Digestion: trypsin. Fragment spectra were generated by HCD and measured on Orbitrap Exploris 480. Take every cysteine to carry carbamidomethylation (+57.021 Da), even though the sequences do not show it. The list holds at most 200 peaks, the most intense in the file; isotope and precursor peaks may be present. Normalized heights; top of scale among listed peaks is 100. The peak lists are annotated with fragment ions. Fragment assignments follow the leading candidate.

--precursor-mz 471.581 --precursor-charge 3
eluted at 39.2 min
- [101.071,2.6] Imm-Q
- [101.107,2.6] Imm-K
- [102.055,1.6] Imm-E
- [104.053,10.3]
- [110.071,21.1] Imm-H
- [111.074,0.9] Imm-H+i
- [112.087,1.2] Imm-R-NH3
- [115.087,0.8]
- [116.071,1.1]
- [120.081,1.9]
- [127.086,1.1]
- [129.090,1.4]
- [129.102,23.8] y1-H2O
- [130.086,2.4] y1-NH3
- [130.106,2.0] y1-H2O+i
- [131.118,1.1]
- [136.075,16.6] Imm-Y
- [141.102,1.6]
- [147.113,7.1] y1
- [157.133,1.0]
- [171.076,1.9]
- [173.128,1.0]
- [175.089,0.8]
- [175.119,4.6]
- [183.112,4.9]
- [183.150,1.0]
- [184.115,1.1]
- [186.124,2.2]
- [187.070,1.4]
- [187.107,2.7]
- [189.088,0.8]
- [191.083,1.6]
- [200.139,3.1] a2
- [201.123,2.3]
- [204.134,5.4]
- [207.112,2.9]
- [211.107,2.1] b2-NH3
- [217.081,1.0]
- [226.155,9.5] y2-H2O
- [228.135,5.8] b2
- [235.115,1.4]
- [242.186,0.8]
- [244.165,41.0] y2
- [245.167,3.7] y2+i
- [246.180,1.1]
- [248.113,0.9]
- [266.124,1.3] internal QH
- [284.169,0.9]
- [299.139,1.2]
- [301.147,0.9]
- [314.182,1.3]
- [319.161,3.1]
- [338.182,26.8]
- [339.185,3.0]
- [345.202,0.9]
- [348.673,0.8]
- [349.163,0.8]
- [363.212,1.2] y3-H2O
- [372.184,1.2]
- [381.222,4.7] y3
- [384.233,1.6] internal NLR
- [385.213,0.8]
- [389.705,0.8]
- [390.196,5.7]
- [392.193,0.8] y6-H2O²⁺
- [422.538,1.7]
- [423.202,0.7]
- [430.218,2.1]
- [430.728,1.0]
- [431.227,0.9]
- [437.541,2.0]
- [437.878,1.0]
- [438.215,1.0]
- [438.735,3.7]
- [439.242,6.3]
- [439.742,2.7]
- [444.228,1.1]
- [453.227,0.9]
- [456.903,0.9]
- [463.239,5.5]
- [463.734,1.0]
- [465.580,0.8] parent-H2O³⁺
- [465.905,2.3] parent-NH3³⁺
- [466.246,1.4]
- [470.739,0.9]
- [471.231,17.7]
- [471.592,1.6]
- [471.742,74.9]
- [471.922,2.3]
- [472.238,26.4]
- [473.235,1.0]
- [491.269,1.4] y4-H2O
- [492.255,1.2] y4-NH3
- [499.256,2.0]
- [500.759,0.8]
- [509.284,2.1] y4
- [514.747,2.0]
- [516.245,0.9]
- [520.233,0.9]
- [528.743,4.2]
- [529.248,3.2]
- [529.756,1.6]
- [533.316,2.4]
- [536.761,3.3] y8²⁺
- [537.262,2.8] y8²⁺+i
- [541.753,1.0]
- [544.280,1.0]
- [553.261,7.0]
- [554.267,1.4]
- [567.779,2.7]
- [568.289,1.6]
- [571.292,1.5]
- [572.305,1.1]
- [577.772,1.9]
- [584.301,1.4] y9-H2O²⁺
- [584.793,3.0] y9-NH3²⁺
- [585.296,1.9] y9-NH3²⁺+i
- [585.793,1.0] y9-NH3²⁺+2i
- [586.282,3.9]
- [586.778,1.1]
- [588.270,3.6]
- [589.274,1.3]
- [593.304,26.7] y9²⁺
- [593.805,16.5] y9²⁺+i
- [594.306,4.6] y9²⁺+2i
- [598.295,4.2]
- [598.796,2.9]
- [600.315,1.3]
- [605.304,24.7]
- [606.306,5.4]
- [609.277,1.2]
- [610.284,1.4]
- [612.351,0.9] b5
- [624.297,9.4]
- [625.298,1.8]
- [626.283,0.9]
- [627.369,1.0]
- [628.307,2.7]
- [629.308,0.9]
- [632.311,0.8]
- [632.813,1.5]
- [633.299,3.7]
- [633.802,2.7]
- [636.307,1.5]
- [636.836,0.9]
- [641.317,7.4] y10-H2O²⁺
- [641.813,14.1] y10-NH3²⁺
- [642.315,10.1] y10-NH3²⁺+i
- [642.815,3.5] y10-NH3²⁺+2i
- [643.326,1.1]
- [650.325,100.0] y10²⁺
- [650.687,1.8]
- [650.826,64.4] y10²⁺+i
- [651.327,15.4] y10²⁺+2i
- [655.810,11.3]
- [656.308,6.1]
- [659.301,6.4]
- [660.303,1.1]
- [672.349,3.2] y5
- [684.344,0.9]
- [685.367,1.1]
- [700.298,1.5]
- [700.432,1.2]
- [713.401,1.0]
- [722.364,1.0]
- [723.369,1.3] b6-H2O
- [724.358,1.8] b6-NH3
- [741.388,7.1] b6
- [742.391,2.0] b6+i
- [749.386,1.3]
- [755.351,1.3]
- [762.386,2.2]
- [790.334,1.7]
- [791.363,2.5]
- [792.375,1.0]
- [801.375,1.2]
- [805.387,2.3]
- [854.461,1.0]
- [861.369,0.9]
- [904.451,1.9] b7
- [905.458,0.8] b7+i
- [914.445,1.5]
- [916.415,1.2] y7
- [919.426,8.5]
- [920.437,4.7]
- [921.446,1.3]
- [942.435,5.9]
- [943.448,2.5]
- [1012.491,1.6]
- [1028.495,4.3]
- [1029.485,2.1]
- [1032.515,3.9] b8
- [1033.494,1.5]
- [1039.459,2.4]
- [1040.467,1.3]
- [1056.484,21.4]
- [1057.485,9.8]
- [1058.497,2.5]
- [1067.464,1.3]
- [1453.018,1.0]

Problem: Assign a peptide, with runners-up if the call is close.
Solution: {"INLRDEYQHPK": "99%"}
Probable second peptide in the scan: GKSEADAMAYADGK (3+, m/z 471.88): 186.124: b2 | 204.134: y2 | 319.161: y3 | 390.196: y4 | 473.235: b5 | 553.261: y5 | 624.297: y6 | 659.301: b7